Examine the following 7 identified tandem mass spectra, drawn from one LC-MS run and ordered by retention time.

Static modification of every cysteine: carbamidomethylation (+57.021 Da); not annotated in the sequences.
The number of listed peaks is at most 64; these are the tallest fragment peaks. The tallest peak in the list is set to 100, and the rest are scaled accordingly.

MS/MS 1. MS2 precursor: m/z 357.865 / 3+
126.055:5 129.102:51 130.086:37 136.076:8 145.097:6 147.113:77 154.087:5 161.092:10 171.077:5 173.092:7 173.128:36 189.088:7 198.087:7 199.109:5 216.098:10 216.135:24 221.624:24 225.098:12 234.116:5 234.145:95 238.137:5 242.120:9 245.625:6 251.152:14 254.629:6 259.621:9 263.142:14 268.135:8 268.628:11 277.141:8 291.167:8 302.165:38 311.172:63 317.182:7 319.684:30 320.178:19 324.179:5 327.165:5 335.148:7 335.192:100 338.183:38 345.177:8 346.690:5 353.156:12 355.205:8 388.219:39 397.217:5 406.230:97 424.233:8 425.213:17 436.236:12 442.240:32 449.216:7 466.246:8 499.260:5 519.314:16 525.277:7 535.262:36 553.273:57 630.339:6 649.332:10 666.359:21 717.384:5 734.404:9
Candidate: SLHSQLATSK (99%)
Modifications: none | Elemental formula: C45H78N14O16 | Explained intensity: 72% | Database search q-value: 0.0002 | Taxon: Ramazzottius varieornatus | Observed mass: 1070.573 Da
Fragment assignments:
126.055 5 unknown
129.102 51 y(1)-H2O
130.086 37 y(1)-NH3
136.076 8 unknown
145.097 6 internal-AT-CO
147.113 77 y(1)
154.087 5 unknown
161.092 10 internal-TS-CO
171.077 5 internal-TS-H2O
173.092 7 internal-AT
173.128 36 a(2)
189.088 7 internal-TS
198.087 7 internal-SQ-H2O
199.109 5 unknown
216.098 10 internal-SQ
216.135 24 y(2)-H2O
221.624 24 unknown
225.098 12 internal-HS
234.116 5 unknown
234.145 95 y(2)
238.137 5 unknown
242.120 9 unknown
245.625 6 unknown
251.152 14 internal-LH
254.629 6 unknown
259.621 9 unknown
263.142 14 unknown
268.135 8 b(5)-H2O^2
268.628 11 b(5)-NH3^2
277.141 8 b(5)^2
291.167 8 unknown
302.165 38 unknown
311.172 63 unknown
317.182 7 y(3)-H2O
319.684 30 unknown
320.178 19 unknown
324.179 5 unknown
327.165 5 unknown
335.148 7 internal-HSQ-H2O
335.192 100 y(3)
338.183 38 b(3)
345.177 8 unknown
346.690 5 unknown
353.156 12 internal-HSQ
355.205 8 unknown
388.219 39 y(4)-H2O
397.217 5 a(4)
406.230 97 y(4)
424.233 8 unknown
425.213 17 b(4)
436.236 12 y(8)^2
442.240 32 unknown
449.216 7 unknown
466.246 8 unknown
499.260 5 unknown
519.314 16 y(5)
525.277 7 a(5)
535.262 36 b(5)-H2O
553.273 57 b(5)
630.339 6 unknown
649.332 10 b(6)-NH3
666.359 21 b(6)
717.384 5 y(7)-NH3
734.404 9 y(7)

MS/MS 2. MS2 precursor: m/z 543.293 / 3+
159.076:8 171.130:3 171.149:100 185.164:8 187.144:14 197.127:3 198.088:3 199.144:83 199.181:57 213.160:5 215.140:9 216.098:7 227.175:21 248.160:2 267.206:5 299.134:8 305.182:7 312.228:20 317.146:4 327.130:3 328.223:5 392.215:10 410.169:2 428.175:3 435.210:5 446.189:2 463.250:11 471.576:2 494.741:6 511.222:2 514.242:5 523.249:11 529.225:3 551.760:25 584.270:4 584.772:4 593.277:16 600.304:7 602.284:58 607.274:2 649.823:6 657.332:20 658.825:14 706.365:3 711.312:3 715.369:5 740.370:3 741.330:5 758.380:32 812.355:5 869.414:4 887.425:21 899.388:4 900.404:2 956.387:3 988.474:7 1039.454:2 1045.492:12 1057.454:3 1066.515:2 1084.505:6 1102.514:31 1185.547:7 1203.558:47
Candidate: VVIITGGTETGHASGTK (99%)
Modifications: none | Elemental formula: C69H118N20O25 | Explained intensity: 90% | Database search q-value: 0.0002 | Taxon: Ramazzottius varieornatus | Observed mass: 1626.857 Da
Fragment assignments:
159.076 8 internal-TG
171.130 3 unknown
171.149 100 a(2)
185.164 8 internal-VI-CO
187.144 14 internal-IT-CO
197.127 3 internal-IT-H2O
198.088 3 internal-TGG-H2O
199.144 83 b(2)
199.181 57 internal-II-CO
213.160 5 internal-VI
215.140 9 internal-IT
216.098 7 internal-TGG
227.175 21 internal-II
248.160 2 y(2)
267.206 5 unknown
299.134 8 unknown
305.182 7 y(3)
312.228 20 b(3)
317.146 4 internal-TGGT
327.130 3 unknown
328.223 5 internal-IIT
392.215 10 y(4)
410.169 2 unknown
428.175 3 unknown
435.210 5 y(9)-H2O^2
446.189 2 unknown
463.250 11 y(5)
471.576 2 unknown
494.741 6 y(10)^2
511.222 2 unknown
514.242 5 y(11)-H2O^2
523.249 11 y(11)^2
529.225 3 unknown
551.760 25 y(12)^2
584.270 4 unknown
584.772 4 unknown
593.277 16 y(13)-H2O^2
600.304 7 unknown
602.284 58 y(13)^2
607.274 2 unknown
649.823 6 y(14)-H2O^2
657.332 20 y(7)
658.825 14 y(14)^2
706.365 3 y(15)-H2O^2
711.312 3 unknown
715.369 5 y(15)^2
740.370 3 y(8)-H2O
741.330 5 unknown
758.380 32 y(8)
812.355 5 unknown
869.414 4 y(9)-H2O
887.425 21 y(9)
899.388 4 unknown
900.404 2 unknown
956.387 3 unknown
988.474 7 y(10)
1039.454 2 unknown
1045.492 12 y(11)
1057.454 3 unknown
1066.515 2 unknown
1084.505 6 y(12)-H2O
1102.514 31 y(12)
1185.547 7 y(13)-H2O
1203.558 47 y(13)

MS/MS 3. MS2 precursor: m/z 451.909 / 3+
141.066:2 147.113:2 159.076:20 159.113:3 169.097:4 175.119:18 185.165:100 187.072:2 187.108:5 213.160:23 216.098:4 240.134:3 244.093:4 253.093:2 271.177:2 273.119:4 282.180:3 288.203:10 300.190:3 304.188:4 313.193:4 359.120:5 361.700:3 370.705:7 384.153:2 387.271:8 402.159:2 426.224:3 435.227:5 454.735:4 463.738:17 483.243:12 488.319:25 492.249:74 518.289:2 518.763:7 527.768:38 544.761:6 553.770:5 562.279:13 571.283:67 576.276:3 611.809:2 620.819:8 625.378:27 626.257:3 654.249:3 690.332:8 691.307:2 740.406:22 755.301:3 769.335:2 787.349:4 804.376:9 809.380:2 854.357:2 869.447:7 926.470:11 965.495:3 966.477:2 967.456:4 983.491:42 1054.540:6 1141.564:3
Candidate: IVSAGGEDHTVLR (99%)
Modifications: none | Elemental formula: C57H96N18O20 | Explained intensity: 89% | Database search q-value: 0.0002 | Taxon: Ramazzottius varieornatus | Observed mass: 1352.705 Da
Fragment assignments:
141.066 2 internal-SA-H2O
147.113 2 unknown
159.076 20 internal-SA
159.113 3 internal-VS-CO
169.097 4 internal-VS-H2O
175.119 18 y(1)
185.165 100 a(2)
187.072 2 internal-GE
187.108 5 internal-VS
213.160 23 b(2)
216.098 4 internal-SAG
240.134 3 unknown
244.093 4 internal-GGE
253.093 2 internal-DH
271.177 2 y(2)-NH3
273.119 4 internal-SAGG
282.180 3 b(3)-H2O
288.203 10 y(2)
300.190 3 b(3)
304.188 4 y(5)-H2O^2
313.193 4 y(5)^2
359.120 5 internal-GGED
361.700 3 y(6)-H2O^2
370.705 7 y(6)^2
384.153 2 unknown
387.271 8 y(3)
402.159 2 unknown
426.224 3 y(7)-H2O^2
435.227 5 y(7)^2
454.735 4 y(8)-H2O^2
463.738 17 y(8)^2
483.243 12 y(9)-H2O^2
488.319 25 y(4)
492.249 74 y(9)^2
518.289 2 unknown
518.763 7 y(10)-H2O^2
527.768 38 y(10)^2
544.761 6 unknown
553.770 5 unknown
562.279 13 y(11)-H2O^2
571.283 67 y(11)^2
576.276 3 unknown
611.809 2 y(12)-H2O^2
620.819 8 y(12)^2
625.378 27 y(5)
626.257 3 unknown
654.249 3 unknown
690.332 8 unknown
691.307 2 unknown
740.406 22 y(6)
755.301 3 unknown
769.335 2 unknown
787.349 4 unknown
804.376 9 unknown
809.380 2 unknown
854.357 2 unknown
869.447 7 y(7)
926.470 11 y(8)
965.495 3 unknown
966.477 2 unknown
967.456 4 b(10)
983.491 42 y(9)
1054.540 6 unknown
1141.564 3 y(11)

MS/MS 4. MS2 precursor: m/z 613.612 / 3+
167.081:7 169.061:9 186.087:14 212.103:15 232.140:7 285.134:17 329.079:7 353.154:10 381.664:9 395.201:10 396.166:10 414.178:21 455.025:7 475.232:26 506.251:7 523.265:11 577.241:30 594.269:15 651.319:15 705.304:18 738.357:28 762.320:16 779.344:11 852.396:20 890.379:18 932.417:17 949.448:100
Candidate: HFEYQGQPNSQQYGR (99%)
Modifications: none | Elemental formula: C80H111N25O26 | Explained intensity: 87% | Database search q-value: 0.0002 | Taxon: Ramazzottius varieornatus | Observed mass: 1837.814 Da
Fragment assignments:
167.081 7 unknown
169.061 9 unknown
186.087 14 internal-QG
212.103 15 internal-PN
232.140 7 y(2)
285.134 17 b(2)
329.079 7 unknown
353.154 10 b(5)^2
381.664 9 b(6)^2
395.201 10 y(3)
396.166 10 b(3)-H2O
414.178 21 b(3)
455.025 7 unknown
475.232 26 y(8)^2
506.251 7 unknown
523.265 11 y(4)
577.241 30 b(4)
594.269 15 unknown
651.319 15 y(5)
705.304 18 b(5)
738.357 28 y(6)
762.320 16 b(6)
779.344 11 unknown
852.396 20 y(7)
890.379 18 b(7)
932.417 17 y(8)-NH3
949.448 100 y(8)

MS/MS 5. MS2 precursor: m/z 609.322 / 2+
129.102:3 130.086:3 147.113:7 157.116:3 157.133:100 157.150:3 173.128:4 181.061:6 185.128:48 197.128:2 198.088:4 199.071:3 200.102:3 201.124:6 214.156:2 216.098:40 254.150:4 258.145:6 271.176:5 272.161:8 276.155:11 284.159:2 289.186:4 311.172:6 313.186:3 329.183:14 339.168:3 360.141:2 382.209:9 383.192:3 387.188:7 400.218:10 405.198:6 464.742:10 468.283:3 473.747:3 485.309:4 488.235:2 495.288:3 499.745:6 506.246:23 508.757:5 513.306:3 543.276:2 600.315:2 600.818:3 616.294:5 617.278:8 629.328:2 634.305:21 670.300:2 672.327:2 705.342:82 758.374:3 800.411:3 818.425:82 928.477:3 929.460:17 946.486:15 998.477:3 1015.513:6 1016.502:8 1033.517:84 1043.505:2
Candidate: ALSQLAQTEEK (99%)
Modifications: none | Elemental formula: C51H88N14O20 | Explained intensity: 90% | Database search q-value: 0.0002 | Taxon: Ramazzottius varieornatus | Observed mass: 1216.629 Da
Fragment assignments:
129.102 3 y(1)-H2O
130.086 3 y(1)-NH3
147.113 7 y(1)
157.116 3 unknown
157.133 100 a(2)
157.150 3 unknown
173.128 4 internal-LS-CO
181.061 6 unknown
185.128 48 b(2)
197.128 2 unknown
198.088 4 internal-SQ-H2O
199.071 3 unknown
200.102 3 internal-AQ
201.124 6 internal-LS
214.156 2 unknown
216.098 40 internal-SQ
254.150 4 b(3)-H2O
258.145 6 y(2)-H2O
271.176 5 unknown
272.161 8 b(3)
276.155 11 y(2)
284.159 2 unknown
289.186 4 unknown
311.172 6 internal-LSQ-H2O
313.186 3 internal-QLA
329.183 14 internal-LSQ
339.168 3 unknown
360.141 2 internal-TEE
382.209 9 b(4)-H2O
383.192 3 b(4)-NH3
387.188 7 y(3)-H2O
400.218 10 b(4)
405.198 6 y(3)
464.742 10 y(8)-H2O^2
468.283 3 unknown
473.747 3 y(8)^2
485.309 4 a(5)
488.235 2 y(4)-H2O
495.288 3 b(5)-H2O
499.745 6 unknown
506.246 23 y(4)
508.757 5 unknown
513.306 3 b(5)
543.276 2 unknown
600.315 2 precursor-H2O^2
600.818 3 precursor-H2O^2 isotope
616.294 5 y(5)-H2O
617.278 8 y(5)-NH3
629.328 2 unknown
634.305 21 y(5)
670.300 2 unknown
672.327 2 unknown
705.342 82 y(6)
758.374 3 unknown
800.411 3 y(7)-H2O
818.425 82 y(7)
928.477 3 y(8)-H2O
929.460 17 y(8)-NH3
946.486 15 y(8)
998.477 3 unknown
1015.513 6 y(9)-H2O
1016.502 8 unknown
1033.517 84 y(9)
1043.505 2 unknown

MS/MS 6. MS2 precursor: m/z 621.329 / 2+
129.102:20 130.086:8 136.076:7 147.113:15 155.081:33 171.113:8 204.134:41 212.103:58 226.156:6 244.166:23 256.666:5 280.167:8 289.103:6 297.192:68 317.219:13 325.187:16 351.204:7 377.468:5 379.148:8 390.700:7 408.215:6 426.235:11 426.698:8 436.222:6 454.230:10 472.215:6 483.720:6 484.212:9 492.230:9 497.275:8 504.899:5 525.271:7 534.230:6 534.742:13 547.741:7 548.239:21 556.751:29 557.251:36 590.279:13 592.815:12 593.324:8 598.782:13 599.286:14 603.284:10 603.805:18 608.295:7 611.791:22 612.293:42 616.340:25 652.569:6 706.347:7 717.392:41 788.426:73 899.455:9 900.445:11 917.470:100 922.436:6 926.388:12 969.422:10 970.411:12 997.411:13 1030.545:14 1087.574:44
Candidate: GPGLEATGNQIGK (99%)
Modifications: none | Elemental formula: C52H88N16O19 | Explained intensity: 59% | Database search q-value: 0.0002 | Taxon: Ramazzottius varieornatus | Observed mass: 1240.643 Da
Fragment assignments:
129.102 20 y(1)-H2O
130.086 8 y(1)-NH3
136.076 7 unknown
147.113 15 y(1)
155.081 33 b(2)
171.113 8 internal-GL
204.134 41 y(2)
212.103 58 b(3)
226.156 6 unknown
244.166 23 unknown
256.666 5 unknown
280.167 8 unknown
289.103 6 unknown
297.192 68 a(4)
317.219 13 y(3)
325.187 16 b(4)
351.204 7 unknown
377.468 5 unknown
379.148 8 unknown
390.700 7 unknown
408.215 6 unknown
426.235 11 a(5)
426.698 8 unknown
436.222 6 b(5)-H2O
454.230 10 b(5)
472.215 6 unknown
483.720 6 unknown
484.212 9 unknown
492.230 9 unknown
497.275 8 a(6)
504.899 5 unknown
525.271 7 b(6)
534.230 6 unknown
534.742 13 unknown
547.741 7 unknown
548.239 21 unknown
556.751 29 unknown
557.251 36 unknown
590.279 13 unknown
592.815 12 y(12)^2
593.324 8 unknown
598.782 13 unknown
599.286 14 unknown
603.284 10 unknown
603.805 18 unknown
608.295 7 unknown
611.791 22 unknown
612.293 42 unknown
616.340 25 y(6)
652.569 6 unknown
706.347 7 unknown
717.392 41 y(7)
788.426 73 y(8)
899.455 9 y(9)-H2O
900.445 11 y(9)-NH3
917.470 100 y(9)
922.436 6 unknown
926.388 12 unknown
969.422 10 unknown
970.411 12 unknown
997.411 13 unknown
1030.545 14 y(10)
1087.574 44 y(11)

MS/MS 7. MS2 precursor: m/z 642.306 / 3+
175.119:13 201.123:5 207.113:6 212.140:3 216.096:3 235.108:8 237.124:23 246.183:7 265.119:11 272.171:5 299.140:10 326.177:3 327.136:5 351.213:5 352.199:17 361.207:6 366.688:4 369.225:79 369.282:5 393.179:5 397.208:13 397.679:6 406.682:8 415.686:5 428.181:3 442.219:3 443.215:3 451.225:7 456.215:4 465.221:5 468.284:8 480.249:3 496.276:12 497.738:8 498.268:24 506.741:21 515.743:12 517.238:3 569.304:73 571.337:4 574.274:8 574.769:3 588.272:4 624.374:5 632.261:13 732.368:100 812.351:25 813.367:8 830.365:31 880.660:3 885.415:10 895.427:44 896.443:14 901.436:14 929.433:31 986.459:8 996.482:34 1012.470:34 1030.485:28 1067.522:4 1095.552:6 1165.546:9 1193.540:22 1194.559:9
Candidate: SGTDRDPTVTYYAEPPR (99%)
Modifications: none | Elemental formula: C83H125N23O30 | Explained intensity: 81% | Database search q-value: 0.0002 | Taxon: Ramazzottius varieornatus | Observed mass: 1923.896 Da
Fragment assignments:
175.119 13 y(1)
201.123 5 internal-TV
207.113 6 internal-YA-CO
212.140 3 unknown
216.096 3 unknown
235.108 8 internal-YA
237.124 23 internal-TY-CO
246.183 7 unknown
265.119 11 internal-TY
272.171 5 y(2)
299.140 10 internal-YY-CO
326.177 3 unknown
327.136 5 internal-YY
351.213 5 y(3)-H2O
352.199 17 y(3)-NH3
361.207 6 unknown
366.688 4 y(6)^2
369.225 79 y(3)
369.282 5 unknown
393.179 5 unknown
397.208 13 unknown
397.679 6 unknown
406.682 8 b(8)-H2O^2
415.686 5 b(8)^2
428.181 3 internal-TYY
442.219 3 unknown
443.215 3 unknown
451.225 7 unknown
456.215 4 b(9)-H2O^2
465.221 5 b(9)^2
468.284 8 unknown
480.249 3 unknown
496.276 12 unknown
497.738 8 unknown
498.268 24 y(4)
506.741 21 b(10)-H2O^2
515.743 12 b(10)^2
517.238 3 b(5)
569.304 73 y(5)
571.337 4 unknown
574.274 8 unknown
574.769 3 unknown
588.272 4 b(11)-H2O^2
624.374 5 unknown
632.261 13 b(6)
732.368 100 y(6)
812.351 25 b(8)-H2O
813.367 8 unknown
830.365 31 b(8)
880.660 3 unknown
885.415 10 unknown
895.427 44 y(7)
896.443 14 unknown
901.436 14 a(9)
929.433 31 b(9)
986.459 8 unknown
996.482 34 y(8)
1012.470 34 b(10)-H2O
1030.485 28 b(10)
1067.522 4 unknown
1095.552 6 y(9)
1165.546 9 a(11)
1193.540 22 b(11)
1194.559 9 unknown

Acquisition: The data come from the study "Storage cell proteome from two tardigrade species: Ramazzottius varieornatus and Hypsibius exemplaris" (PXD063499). Species listed for the study: Ramazzottius varieornatus and Hypsibius exemplaris. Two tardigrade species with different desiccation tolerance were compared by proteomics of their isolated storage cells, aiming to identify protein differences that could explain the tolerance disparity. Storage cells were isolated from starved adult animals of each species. The digesting enzyme was trypsin. Which instrument and fragmentation? Orbitrap Exploris 480 and HCD.